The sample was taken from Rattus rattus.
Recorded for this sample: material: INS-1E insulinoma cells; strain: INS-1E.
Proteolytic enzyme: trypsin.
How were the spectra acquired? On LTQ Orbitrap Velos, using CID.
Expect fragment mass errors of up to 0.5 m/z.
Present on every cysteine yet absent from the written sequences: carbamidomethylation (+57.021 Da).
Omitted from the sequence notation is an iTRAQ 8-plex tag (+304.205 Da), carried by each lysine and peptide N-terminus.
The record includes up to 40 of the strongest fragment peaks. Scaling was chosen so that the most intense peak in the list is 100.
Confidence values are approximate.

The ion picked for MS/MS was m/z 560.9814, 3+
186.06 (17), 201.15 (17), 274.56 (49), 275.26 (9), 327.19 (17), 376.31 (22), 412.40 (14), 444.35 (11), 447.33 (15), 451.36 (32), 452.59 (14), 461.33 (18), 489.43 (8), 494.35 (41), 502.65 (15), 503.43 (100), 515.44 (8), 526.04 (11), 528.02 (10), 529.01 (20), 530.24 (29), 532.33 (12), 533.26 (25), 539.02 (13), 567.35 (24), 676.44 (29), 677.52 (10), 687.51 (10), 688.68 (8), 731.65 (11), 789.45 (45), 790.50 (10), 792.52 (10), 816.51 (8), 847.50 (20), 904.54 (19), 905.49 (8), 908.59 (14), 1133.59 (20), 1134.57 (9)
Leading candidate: AADGGLDTQPK
Confidence: very high, 99%
Precursor error: -4.8 ppm; Matched intensity: 54%; Cleavages seen: 6 of 10; Measured neutral mass: 1679.922 Da
Marked peaks: 274.56 y2^2, 376.31 b1, 447.33 b2, 451.36 y1, 494.35 b8-H2O^2 or y6-H2O^2, 503.43 b8^2 or y6^2, 567.35 b9^2, 676.44 y3 or b5, 789.45 b6, 790.50 b6+i, 904.54 b7, 905.49 b7+i, 1133.59 b9, 1134.57 b9+i